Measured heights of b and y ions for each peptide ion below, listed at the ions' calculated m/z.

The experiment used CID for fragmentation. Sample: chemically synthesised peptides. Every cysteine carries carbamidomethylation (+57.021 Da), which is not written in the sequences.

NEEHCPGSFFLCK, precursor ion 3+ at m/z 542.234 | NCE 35
> 1115.501,20 = y9
> 1058.400,50 = b9
> 955.471,50 = y8
> 911.331,120 = b8
> 858.418,60 = y7
> 824.299,100 = b7
> 801.396,240 = y6
> 755.826,180 = y12^2
> 739.795,90 = b12^2
> 714.364,590 = y5
> 691.305,1000 = y11^2
> 670.225,200 = b5
> 659.780,80 = b11^2
> 626.784,100 = y10^2
> 603.238,180 = b10^2
> 567.296,900 = y4
> 558.254,100 = y9^2
> 529.703,280 = b9^2
> 510.194,170 = b4
> 478.239,320 = y8^2
> 456.169,250 = b8^2
> 420.228,450 = y3
> 412.653,150 = b7^2
> 401.202,60 = y6^2
> 373.135,20 = b3
> 357.686,230 = y5^2
> 335.616,100 = b5^2
> 307.143,130 = y2
> 284.152,90 = y4^2
> 244.093,190 = b2

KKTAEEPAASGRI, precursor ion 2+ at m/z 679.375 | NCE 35
> 1101.553,610 = y11
> 1000.506,260 = y10
> 929.469,210 = y9
> 926.494,20 = b9
> 855.457,10 = b8
> 800.426,330 = y8
> 687.367,160 = b6
> 671.383,480 = y7
> 615.328,1000 = y12^2
> 613.828,130 = b12^2
> 574.331,30 = y6
> 558.325,160 = b5
> 535.777,20 = b11^2
> 503.294,30 = y5
> 432.257,100 = y4
> 429.282,50 = b4
> 358.245,10 = b3
> 288.203,10 = y2
> 257.197,100 = b2

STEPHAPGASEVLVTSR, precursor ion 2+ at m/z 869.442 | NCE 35
> 1420.754,10 = y14
> 1375.685,30 = b14
> 1323.702,20 = y13
> 1276.617,10 = b13
> 1186.643,170 = y12
> 1163.533,10 = b12
> 1115.605,1000 = y11
> 1018.553,20 = y10
> 961.531,10 = y9
> 890.494,30 = y8
> 848.390,10 = b9
> 710.881,350 = y14^2
> 674.420,10 = y6
> 662.354,20 = y13^2
> 623.278,240 = b6
> 593.825,10 = y12^2
> 575.351,20 = y5
> 552.241,40 = b5
> 363.199,20 = y3

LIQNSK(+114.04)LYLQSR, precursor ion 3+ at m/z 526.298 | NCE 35
> 1074.594,20 = b8
> 911.531,80 = b7
> 798.447,80 = b6
> 779.441,160 = y6
> 732.402,190 = y11^2
> 701.888,20 = b11^2
> 675.860,1000 = y10^2
> 666.357,860 = y5
> 658.372,80 = b10^2
> 611.831,310 = y9^2
> 594.343,130 = b9^2
> 556.309,150 = b5
> 554.809,80 = y8^2
> 537.801,140 = b8^2
> 511.293,130 = y7^2
> 503.294,530 = y4
> 469.277,60 = b4
> 456.269,130 = b7^2
> 399.727,50 = b6^2
> 390.210,490 = y3
> 355.234,100 = b3
> 333.682,140 = y5^2
> 262.151,100 = y2
> 252.150,40 = y4^2
> 227.175,250 = b2
> 175.119,10 = y1

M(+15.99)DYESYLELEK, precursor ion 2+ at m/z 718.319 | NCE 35
> 1289.524,130 = b10
> 1288.594,70 = y10
> 1173.567,500 = y9
> 1160.482,110 = b9
> 1047.398,160 = b8
> 1010.504,830 = y8
> 918.355,140 = b7
> 881.461,1000 = y7
> 805.271,90 = b6
> 794.429,340 = y6
> 642.208,80 = b5
> 631.366,400 = y5
> 587.287,30 = y9^2
> 555.176,280 = b4
> 518.282,350 = y4
> 426.133,450 = b3
> 397.718,30 = y6^2
> 389.239,220 = y3
> 316.187,20 = y5^2
> 276.155,70 = y2
> 263.070,230 = b2

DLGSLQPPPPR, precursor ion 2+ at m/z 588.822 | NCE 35
> 948.526,30 = y9
> 808.420,20 = b8
> 804.473,30 = y7
> 711.367,40 = b7
> 691.389,150 = y6
> 614.314,560 = b6
> 563.330,1000 = y5
> 486.256,100 = b5
> 474.767,60 = y9^2
> 466.277,70 = y4
> 373.172,40 = b4
> 369.224,30 = y3
> 229.118,10 = b2

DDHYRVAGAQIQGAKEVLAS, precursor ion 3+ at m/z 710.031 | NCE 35
> 1226.591,30 = b11
> 1113.507,50 = b10
> 1015.578,50 = y10
> 1012.021,200 = b19^2
> 985.449,60 = b9
> 976.503,1000 = b18^2
> 949.516,30 = y18^2
> 919.961,490 = b17^2
> 914.411,50 = b8
> 902.494,80 = y9
> 880.986,20 = y17^2
> 870.427,120 = b16^2
> 857.390,60 = b7
> 805.905,80 = b15^2
> 799.455,30 = y16^2
> 786.353,50 = b6
> 774.436,160 = y8
> 741.858,110 = b14^2
> 721.404,10 = y15^2
> 717.414,20 = y7
> 687.284,50 = b5
> 677.829,530 = b12^2
> 671.870,100 = y14^2
> 646.377,70 = y6
> 636.351,110 = y13^2
> 613.799,400 = b11^2
> 607.841,50 = y12^2
> 572.322,30 = y11^2
> 557.257,340 = b10^2
> 531.183,20 = b4
> 518.282,20 = y5
> 508.293,20 = y10^2
> 493.228,50 = b9^2
> 457.709,20 = b8^2
> 429.199,40 = b7^2
> 393.680,10 = b6^2
> 368.120,20 = b3
> 344.146,30 = b5^2
> 323.692,10 = y6^2
> 290.171,10 = y3

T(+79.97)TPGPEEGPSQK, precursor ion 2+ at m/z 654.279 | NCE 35
> 1025.490,50 = y10
> 928.437,20 = y9
> 871.416,20 = y8
> 792.281,10 = b7
> 645.320,110 = y6
> 563.772,10 = y11^2
> 516.278,50 = y5
> 513.249,1000 = y10^2
> 459.256,20 = y4
> 362.203,20 = y3

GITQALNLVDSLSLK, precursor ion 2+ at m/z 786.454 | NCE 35
> 1425.795,80 = b14
> 1401.795,20 = y13
> 1312.711,90 = b13
> 1300.747,80 = y12
> 1225.679,250 = b12
> 1172.688,390 = y11
> 1112.595,80 = b11
> 1101.651,680 = y10
> 1025.563,160 = b10
> 988.567,1000 = y9
> 910.536,360 = b9
> 874.524,400 = y8
> 811.467,240 = b8
> 761.440,770 = y7
> 757.943,30 = y14^2
> 701.401,600 = y13^2
> 698.383,90 = b7
> 662.372,980 = y6
> 650.877,140 = y12^2
> 584.340,300 = b6
> 547.345,280 = y5
> 471.256,170 = b5
> 460.313,130 = y4
> 400.219,30 = b4
> 347.229,380 = y3
> 272.160,20 = b3
> 260.197,60 = y2

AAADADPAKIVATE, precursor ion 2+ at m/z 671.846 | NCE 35
> 1195.632,50 = b13
> 1129.573,20 = y11
> 1094.584,660 = b12
> 1023.547,780 = b11
> 1014.547,40 = y10
> 943.509,90 = y9
> 924.479,260 = b10
> 828.483,270 = y8
> 811.394,80 = b9
> 731.430,20 = y7
> 683.299,50 = b8
> 660.393,30 = y6
> 636.328,140 = y13^2
> 612.262,40 = b7
> 600.809,100 = y12^2
> 598.320,1000 = b13^2
> 565.290,50 = y11^2
> 547.796,220 = b12^2
> 532.298,60 = y5
> 515.210,250 = b6
> 512.277,170 = b11^2
> 507.777,30 = y10^2
> 472.258,50 = y9^2
> 462.743,50 = b10^2
> 419.214,120 = y4
> 400.183,50 = b5
> 366.219,20 = y7^2
> 329.146,40 = b4
> 320.145,190 = y3
> 249.108,240 = y2

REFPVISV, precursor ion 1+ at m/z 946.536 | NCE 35
> 829.457,1000 = b7
> 790.435,30 = y7
> 742.425,730 = b6
> 661.392,270 = y6
> 629.341,370 = b5
> 530.272,60 = b4
> 514.324,320 = y5
> 433.219,360 = b3
> 417.271,20 = y4
> 318.202,30 = y3
> 286.151,140 = b2

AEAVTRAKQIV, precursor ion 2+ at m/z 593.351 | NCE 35
> 985.615,120 = y9
> 955.532,210 = b9
> 914.578,90 = y8
> 827.473,670 = b8
> 815.510,280 = y7
> 714.462,60 = y6
> 699.378,290 = b7
> 628.341,150 = b6
> 558.361,190 = y5
> 534.812,1000 = b10^2
> 493.311,440 = y9^2
> 487.324,70 = y4
> 478.270,550 = b9^2
> 472.240,60 = b5
> 457.793,80 = y8^2
> 414.240,50 = b8^2
> 408.259,10 = y7^2
> 371.193,90 = b4
> 359.229,70 = y3
> 357.735,20 = y6^2
> 272.124,200 = b3
> 231.170,70 = y2
> 201.087,170 = b2

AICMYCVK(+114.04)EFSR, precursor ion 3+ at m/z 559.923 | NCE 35
> 1039.499,10 = y7
> 898.362,20 = b7
> 879.468,10 = y6
> 803.862,10 = y11^2
> 799.294,20 = b6
> 780.400,30 = y5
> 752.325,10 = b11^2
> 747.320,1000 = y10^2
> 708.809,10 = b10^2
> 667.305,260 = y9^2
> 639.263,30 = b5
> 635.275,20 = b9^2
> 601.785,120 = y8^2
> 538.262,110 = y4
> 520.253,90 = y7^2
> 476.200,20 = b4
> 440.238,40 = y6^2
> 409.219,40 = y3
> 390.704,90 = y5^2
> 345.159,50 = b3
> 262.151,10 = y2
> 185.128,50 = b2
> 175.119,10 = y1